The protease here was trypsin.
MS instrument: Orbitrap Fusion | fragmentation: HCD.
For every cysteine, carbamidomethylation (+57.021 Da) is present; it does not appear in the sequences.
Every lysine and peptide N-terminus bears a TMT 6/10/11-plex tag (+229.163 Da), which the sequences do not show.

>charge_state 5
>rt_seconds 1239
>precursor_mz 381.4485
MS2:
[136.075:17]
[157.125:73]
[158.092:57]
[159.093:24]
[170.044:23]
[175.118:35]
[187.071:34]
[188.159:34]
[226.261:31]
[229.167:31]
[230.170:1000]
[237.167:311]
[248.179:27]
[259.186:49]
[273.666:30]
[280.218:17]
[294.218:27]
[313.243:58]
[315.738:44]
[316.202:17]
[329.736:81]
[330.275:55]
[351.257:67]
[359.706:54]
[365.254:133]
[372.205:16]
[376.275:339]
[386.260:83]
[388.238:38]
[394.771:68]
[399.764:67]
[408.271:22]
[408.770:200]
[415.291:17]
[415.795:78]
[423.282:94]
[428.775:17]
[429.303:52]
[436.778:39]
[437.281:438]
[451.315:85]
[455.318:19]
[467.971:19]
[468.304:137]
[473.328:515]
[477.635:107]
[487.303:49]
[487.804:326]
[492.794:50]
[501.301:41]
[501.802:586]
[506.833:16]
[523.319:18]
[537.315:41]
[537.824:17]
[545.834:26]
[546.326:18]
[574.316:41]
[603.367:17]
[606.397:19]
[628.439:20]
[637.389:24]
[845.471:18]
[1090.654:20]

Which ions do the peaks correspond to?
y1 = 376.275, y2 = 473.328, y2^2 = 237.167, y3^2 = 415.795, y4^2 = 451.315, b1^2 = 294.218, b2^2 = 329.736, b3^2 = 365.254, b4^2 = 408.770, b5^2 = 437.281, b6^2 = 501.802, b7^2 = 537.315, b8^3 = 477.635, y2-18 = 455.318, y5-18^2 = 506.833, b4-18^2 = 399.764, b6-18^2 = 492.794, int GE = 187.071, int AK = 429.303, intact tag = 230.170

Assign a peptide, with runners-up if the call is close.
KAASGEAKPK
Posterior probability: 0.99
Could also be: -

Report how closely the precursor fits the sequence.
Referenced to the computed m/z of 381.4488, the error is -0.7 ppm.

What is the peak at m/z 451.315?
m/z 451.315 = y4^2; the last 4 residues (AKPK), charge 2+.

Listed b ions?
b1, b2, b3, b4, b5, b6, b7 and b8.

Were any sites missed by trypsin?
1: after K1.